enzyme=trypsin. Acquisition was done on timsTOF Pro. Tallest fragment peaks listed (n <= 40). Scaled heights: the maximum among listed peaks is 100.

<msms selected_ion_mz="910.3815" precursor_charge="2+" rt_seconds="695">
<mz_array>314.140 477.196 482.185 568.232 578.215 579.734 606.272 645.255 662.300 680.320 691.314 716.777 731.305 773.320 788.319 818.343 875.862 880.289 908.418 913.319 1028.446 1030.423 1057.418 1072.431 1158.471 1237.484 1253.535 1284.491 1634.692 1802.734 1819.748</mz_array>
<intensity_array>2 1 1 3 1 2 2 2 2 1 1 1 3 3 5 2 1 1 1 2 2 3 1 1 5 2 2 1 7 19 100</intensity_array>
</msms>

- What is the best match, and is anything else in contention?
  GQQGQYQQNGYYDDR, 99%

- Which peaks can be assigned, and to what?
  314.140 is b3+, 568.232 is y4+, 579.734 is y9++, 645.255 is b6-NH3+, 662.300 is b6+, 731.305 is y5+, 773.320 is b7-NH3+, 788.319 is y6+, 1030.423 is y8+, 1072.431 is b10-NH3+, 1158.471 is y9+, 1634.692 is y13+, 1819.748 is precursor+

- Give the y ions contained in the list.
  y4, y5, y6, y8, y9 and y13.

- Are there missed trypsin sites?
  Missed cleavages: none.